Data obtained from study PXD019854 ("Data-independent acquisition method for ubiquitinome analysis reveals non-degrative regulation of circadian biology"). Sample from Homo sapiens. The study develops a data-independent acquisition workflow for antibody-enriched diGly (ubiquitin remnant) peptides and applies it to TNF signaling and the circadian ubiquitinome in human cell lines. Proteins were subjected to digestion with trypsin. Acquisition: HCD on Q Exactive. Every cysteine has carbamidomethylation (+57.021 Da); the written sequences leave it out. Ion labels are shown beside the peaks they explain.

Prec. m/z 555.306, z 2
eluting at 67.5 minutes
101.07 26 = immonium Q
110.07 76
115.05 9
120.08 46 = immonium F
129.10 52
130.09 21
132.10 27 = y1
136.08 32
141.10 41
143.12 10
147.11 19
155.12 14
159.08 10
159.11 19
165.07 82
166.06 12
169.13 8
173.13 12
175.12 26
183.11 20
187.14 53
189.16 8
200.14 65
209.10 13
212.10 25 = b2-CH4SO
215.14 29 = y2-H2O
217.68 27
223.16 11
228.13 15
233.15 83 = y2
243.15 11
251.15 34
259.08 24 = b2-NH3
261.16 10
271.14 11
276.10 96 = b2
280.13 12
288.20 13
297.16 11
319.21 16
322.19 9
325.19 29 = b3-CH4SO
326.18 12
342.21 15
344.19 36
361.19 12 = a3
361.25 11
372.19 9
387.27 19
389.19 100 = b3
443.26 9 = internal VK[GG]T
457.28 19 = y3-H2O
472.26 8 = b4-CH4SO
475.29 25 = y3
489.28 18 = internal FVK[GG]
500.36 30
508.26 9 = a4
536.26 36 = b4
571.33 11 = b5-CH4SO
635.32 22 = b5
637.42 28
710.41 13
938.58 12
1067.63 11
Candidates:
1. M[Oxidation]QIFVK[GG]TL, firm
Molecular formula: C50H84N12O14S; Bonds covered: 6 of 7; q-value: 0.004; Specificity: one end was not made by the enzyme; Order taken from the database: M1-Q2